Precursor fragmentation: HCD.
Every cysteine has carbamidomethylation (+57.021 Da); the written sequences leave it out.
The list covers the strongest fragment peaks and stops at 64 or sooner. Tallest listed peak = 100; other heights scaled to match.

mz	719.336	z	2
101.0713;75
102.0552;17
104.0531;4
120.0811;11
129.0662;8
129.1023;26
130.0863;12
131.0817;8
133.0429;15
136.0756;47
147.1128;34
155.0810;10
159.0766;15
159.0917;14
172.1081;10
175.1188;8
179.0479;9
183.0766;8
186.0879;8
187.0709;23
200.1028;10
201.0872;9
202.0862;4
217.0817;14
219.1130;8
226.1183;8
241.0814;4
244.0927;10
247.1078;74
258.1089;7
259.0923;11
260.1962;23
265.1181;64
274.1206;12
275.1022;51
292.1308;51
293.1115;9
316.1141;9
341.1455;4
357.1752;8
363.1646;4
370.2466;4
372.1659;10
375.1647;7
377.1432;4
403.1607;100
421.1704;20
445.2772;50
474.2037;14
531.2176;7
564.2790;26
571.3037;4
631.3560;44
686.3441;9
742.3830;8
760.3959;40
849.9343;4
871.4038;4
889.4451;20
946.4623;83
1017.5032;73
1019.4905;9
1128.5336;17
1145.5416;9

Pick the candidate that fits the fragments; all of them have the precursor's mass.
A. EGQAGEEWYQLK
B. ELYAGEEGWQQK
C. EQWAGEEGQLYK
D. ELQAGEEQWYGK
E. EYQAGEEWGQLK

Choose E, EYQAGEEWGQLK. Matched b and y ions stand at 3 for A, 1 for B, 2 for C, 1 for D and 11 for E.

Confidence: 99%
Labelled peaks: 101.0713 = Q immonium; 102.0552 = a1; 129.0662 = internal-AG; 129.1023 = y1-H2O; 130.0863 = y1-NH3; 136.0756 = Y immonium; 147.1128 = y1; 159.0766 = internal-GE-CO; 159.0917 = W immonium; 172.1081 = internal-QA-CO; 186.0879 = internal-GQ; 187.0709 = internal-GE; 200.1028 = internal-QA; 241.0814 = internal-EE-H2O; 258.1089 = internal-AGE; 259.0923 = internal-EE; 260.1962 = y2; 265.1181 = a2; 275.1022 = b2-H2O; 292.1308 = internal-YQ; 293.1115 = b2; 316.1141 = internal-GEE; 363.1646 = internal-YQA; 370.2466 = y3-H2O; 372.1659 = internal-WGQ; 403.1607 = b3-H2O; 421.1704 = b3; 445.2772 = y4; 474.2037 = b4-H2O; 531.2176 = b5-H2O; 564.2790 = y10-H2O++; 631.3560 = y5; 742.3830 = y6-H2O; 760.3959 = y6; 889.4451 = y7; 946.4623 = y8; 1017.5032 = y9; 1128.5336 = y10-NH3; 1145.5416 = y10